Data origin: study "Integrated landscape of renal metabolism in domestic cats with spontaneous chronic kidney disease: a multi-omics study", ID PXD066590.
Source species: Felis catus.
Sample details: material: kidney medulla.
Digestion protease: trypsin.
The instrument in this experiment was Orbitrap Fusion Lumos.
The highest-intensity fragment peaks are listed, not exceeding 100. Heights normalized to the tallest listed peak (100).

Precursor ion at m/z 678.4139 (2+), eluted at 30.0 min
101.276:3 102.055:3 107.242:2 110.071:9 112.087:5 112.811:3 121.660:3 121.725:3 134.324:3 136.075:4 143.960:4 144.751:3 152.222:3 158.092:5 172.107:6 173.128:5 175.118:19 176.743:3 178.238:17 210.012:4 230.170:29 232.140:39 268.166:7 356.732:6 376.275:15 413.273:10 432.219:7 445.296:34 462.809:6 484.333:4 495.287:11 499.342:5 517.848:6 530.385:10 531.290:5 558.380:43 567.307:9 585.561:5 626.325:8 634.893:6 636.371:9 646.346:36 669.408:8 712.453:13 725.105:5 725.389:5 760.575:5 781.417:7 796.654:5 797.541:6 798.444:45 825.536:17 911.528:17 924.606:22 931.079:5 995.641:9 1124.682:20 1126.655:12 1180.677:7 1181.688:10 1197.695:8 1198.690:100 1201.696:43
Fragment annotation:
  102.055 E immonium
  112.087 R-NH3 immonium
  158.092 y1-NH3
  175.118 y1
  230.170 cleaved tag
  232.140 y2
  268.166 internal LPG
  356.732 b5^2+
  413.273 b6^2+
  432.219 y4
  445.296 b2
  462.809 b7^2+
  530.385 a3
  531.290 y5
  558.380 b3
  634.893 y10^2+
  669.408 p-H2O^2+
  712.453 b5
  781.417 y8-NH3
  797.541 a6
  798.444 y8
  825.536 b6
  911.528 y9
  924.606 b7
  995.641 b8
  1124.682 b9
Ranking:
1. SK(+229.16)LPGIVAEGR | near certain
Calculated mass: 1354.8135 Da; Error: -0.2 ppm; Matched intensity: 51%; Bond coverage: 9 of 10; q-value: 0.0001; Species: Felis catus; Neutral mass: 1354.813 Da; Order taken from the database: P4-G5